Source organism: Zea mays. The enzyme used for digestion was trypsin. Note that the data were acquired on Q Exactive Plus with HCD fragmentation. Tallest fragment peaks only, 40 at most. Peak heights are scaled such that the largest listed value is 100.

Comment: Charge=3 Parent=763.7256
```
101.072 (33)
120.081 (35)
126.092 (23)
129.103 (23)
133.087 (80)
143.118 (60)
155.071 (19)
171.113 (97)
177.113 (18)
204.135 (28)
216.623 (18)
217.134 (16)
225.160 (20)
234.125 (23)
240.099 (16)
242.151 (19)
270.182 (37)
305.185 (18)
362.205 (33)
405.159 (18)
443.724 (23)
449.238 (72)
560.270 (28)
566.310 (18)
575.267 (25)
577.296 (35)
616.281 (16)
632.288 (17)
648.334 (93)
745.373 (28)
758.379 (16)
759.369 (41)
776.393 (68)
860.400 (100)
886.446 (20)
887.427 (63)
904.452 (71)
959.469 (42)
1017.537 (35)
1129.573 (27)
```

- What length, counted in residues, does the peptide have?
  The peptide is 21 residues long.

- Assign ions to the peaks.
  204.135 (y(2)); 305.185 (y(3)); 362.205 (y(4)); 449.238 (y(5)); 577.296 (y(6)); 648.334 (y(7)); 776.393 (y(8)); 904.452 (y(9)); 1017.537 (y(10)); 171.113 (b(2)); 270.182 (b(3)); 129.103 (y(1)-H2O); 560.270 (y(6)-NH3); 758.379 (y(8)-H2O); 759.369 (y(8)-NH3); 886.446 (y(9)-H2O); 887.427 (y(9)-NH3); 443.724 (y(9)-H2O^2+); 143.118 (a(2)); 242.151 (internal IQ); 405.159 (internal PFC(cam)); 101.072 (Imm-Q); 120.081 (Imm-F)

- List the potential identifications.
  #1 GIVPFC(cam)K(mal)GLDVIQQAQSGTGK [99%]

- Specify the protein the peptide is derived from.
  Eukaryotic initiation factor 4A (Q41741), residues 67 to 87 (other genes whose proteins hold it: 10).

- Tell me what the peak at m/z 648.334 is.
  m/z 648.334 is assigned as y(7), that is, the last 7 residues (AQSGTGK), charge 1+.

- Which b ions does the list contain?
  b2 and b3.

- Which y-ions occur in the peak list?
  y2, y3, y4, y5, y6, y7, y8, y9 and y10.